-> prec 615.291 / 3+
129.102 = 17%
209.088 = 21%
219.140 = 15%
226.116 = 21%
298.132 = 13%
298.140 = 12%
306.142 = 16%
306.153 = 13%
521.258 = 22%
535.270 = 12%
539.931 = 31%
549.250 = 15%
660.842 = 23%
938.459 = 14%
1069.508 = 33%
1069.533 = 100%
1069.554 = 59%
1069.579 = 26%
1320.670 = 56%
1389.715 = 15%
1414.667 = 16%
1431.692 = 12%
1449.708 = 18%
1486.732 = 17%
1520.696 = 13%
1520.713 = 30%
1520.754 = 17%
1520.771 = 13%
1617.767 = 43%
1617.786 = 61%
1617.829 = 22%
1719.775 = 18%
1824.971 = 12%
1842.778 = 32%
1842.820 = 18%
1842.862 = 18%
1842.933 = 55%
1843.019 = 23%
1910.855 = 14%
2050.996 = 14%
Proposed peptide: EPPAEGGHPGAAQRGQGDL (prob. 90%)
PTMs: none | Molecular formula: C76H118N26O28 | Calculated monoisotopic mass: 1842.8609 Da | Matched intensity: 29% | Cleavages seen: 3 of 18 | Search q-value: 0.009 | Protein: TNFAIP3-interacting protein 2 (TNIP2, Q8NFZ5) | Organism: Homo sapiens | Neutral mass: 1842.851 Da | Stretches of unproven order: E1-P2, A4-H8, P9-L19
Ion assignments:
  1069.533 y11+
  535.270 y11++
  1520.713 y16+
  1617.767 y17+
  539.931 y17+++
  209.088 b2-H2O+
  306.142 b3-H2O+
  226.116 internal PGA
  298.140 internal PAE

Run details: The sample was obtained from Homo sapiens. Sample conditions: run type: fraction series; strain: IHW09043; material: HLA-homozygous B lymphoblastoid cells; medium: RPMI with 15% fetal bovine serum and sodium pyruvate; extract: HLA-DQ-bound peptides (SPVL3 antibody affinity eluate); fraction: RP-HPLC fraction 16. Protease digestion: not performed. The instrument used was TripleTOF 5600.